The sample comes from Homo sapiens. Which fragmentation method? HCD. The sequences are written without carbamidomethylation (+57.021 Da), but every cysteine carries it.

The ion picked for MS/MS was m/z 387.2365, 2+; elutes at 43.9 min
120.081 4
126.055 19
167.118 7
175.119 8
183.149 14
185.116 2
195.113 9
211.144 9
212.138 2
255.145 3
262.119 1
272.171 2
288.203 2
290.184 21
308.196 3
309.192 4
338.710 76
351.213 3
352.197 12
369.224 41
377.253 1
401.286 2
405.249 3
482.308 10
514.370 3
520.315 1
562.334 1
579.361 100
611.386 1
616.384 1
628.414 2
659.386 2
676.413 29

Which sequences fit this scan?
PPPLPPR (0.99)

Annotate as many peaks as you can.
a2+: 167.118
y1+: 175.119
internal PL-CO: 183.149
b2+: 195.113
internal PL: 211.144
y2-NH3+: 255.145
y2+: 272.171
y5++: 290.184
internal PPL: 308.196
y6++: 338.710
y3-H2O+: 351.213
y3-NH3+: 352.197
y3+: 369.224
a4+: 377.253
b4+: 405.249
y4+: 482.308
y5-NH3+: 562.334
y5+: 579.361
y6-NH3+: 659.386
y6+: 676.413

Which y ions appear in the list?
y1, y2, y3, y4, y5 and y6.

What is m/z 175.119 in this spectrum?
What appears at m/z 175.119 is y1+, namely the last residue (R), charge 1+.